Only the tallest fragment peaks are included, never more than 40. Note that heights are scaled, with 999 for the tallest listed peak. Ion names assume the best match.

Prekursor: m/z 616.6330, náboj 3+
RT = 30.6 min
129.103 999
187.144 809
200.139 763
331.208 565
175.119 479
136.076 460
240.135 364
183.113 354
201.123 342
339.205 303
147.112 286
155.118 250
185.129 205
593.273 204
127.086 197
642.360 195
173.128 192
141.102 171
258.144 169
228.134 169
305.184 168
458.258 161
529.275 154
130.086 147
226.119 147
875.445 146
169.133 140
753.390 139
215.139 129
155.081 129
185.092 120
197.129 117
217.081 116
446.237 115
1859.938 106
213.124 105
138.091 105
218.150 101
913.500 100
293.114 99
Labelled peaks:
175.119  y1 +R
331.208  y3 +GV
446.237  y4 +D
593.273  y5 +M[Oxidation]
258.144  b2 +[Carbamidomethyl]-VT
458.258  b4 +VT
529.275  y5-CH4SO
642.360  y6-CH4SO
240.135  b2-H2O
339.205  b3-H2O
129.103  a1
226.119  int. PGA
Peptide call: [Carbamidomethyl]-VTVTPGATDDQIM[Oxidation]DGVR, tentative

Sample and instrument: Enzymatic digestion was performed using trypsin. These are HCD spectra.